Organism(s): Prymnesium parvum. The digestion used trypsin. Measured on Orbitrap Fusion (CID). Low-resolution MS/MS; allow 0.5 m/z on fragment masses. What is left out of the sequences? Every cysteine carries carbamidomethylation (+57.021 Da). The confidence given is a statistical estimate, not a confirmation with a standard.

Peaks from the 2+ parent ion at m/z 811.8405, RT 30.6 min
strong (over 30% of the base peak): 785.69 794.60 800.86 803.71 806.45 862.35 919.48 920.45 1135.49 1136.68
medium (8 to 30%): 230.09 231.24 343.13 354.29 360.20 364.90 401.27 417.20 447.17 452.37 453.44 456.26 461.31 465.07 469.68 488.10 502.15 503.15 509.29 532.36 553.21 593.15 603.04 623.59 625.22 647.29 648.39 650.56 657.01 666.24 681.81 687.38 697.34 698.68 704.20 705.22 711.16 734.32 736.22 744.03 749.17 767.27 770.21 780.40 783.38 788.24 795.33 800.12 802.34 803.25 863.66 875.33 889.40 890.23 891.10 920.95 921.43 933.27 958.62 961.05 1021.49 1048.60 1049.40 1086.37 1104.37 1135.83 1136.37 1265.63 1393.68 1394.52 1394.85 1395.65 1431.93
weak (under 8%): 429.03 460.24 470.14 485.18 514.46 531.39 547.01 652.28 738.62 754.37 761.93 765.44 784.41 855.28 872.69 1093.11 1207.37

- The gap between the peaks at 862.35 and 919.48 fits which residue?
  The spacing comes out at 57.13. That corresponds to glycine (G), residue mass 57.02.

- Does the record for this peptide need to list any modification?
  None.

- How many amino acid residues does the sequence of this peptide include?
  Number of residues: 15.

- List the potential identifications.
  TQEESEGGASDDELR
Match probability: 99%

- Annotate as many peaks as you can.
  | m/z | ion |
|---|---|
| 230.09 | b2 |
| 417.20 | y3 |
| 470.14 | b4-H2O |
| 488.10 | b4 |
| 532.36 | y4 |
| 647.29 | y5 |
| 697.34 | y13²⁺ |
| 704.20 | b6 |
| 705.22 | b6 isotope |
| 734.32 | y6 |
| 803.71 | prec-NH3²⁺ |
| 862.35 | y8 |
| 889.40 | b9 |
| 890.23 | b9 isotope |
| 919.48 | y9 |
| 1135.49 | y11 |
| 1393.68 | y13 |

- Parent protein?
  Dynamin GTPase (AB1Y20_009631, A0AB34K2N6), residues 304 to 318.